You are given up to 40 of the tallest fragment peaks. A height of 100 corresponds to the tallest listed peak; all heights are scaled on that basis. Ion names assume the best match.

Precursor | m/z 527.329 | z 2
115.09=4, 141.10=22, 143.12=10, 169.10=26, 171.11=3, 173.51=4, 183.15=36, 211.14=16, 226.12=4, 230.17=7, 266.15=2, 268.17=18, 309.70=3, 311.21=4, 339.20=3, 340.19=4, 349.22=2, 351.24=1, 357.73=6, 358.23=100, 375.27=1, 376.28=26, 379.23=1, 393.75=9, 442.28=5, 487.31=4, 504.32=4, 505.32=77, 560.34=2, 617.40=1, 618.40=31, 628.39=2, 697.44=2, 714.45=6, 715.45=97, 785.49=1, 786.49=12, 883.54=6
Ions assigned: y1 at 376.28, y2 at 505.32, y3 at 618.40, y4 at 715.45, y4^2+ at 358.23, y5 at 786.49, y5^2+ at 393.75, y6 at 883.54, y6^2+ at 442.28, b2 at 171.11, b3 at 268.17, b4 at 339.20, y2-H2O at 487.31, y4-H2O at 697.44, y4-H2O^2+ at 349.22, a2 at 143.12, a4 at 311.21, int PA-CO at 141.10, int PA at 169.10, int LP-CO at 183.15, int LP at 211.14, int PAP at 266.15, int PIE at 340.19, int LPAP at 379.23, cleaved tag at 230.17
Call: GLPAPIEK(tmt)
Confidence: probable
Alternatives: n/a
Calculated monoisotopic mass: 1052.6433 Da; Cleavages seen: 6 of 7; Neutral mass: 1052.643 Da; Order not shown by the fragments: G1-L2

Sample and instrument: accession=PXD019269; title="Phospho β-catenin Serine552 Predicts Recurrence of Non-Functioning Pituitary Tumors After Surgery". Sample organism: Homo sapiens. The peptides result from digestion with trypsin. Fragmentation by HCD; spectra measured on LTQ Orbitrap.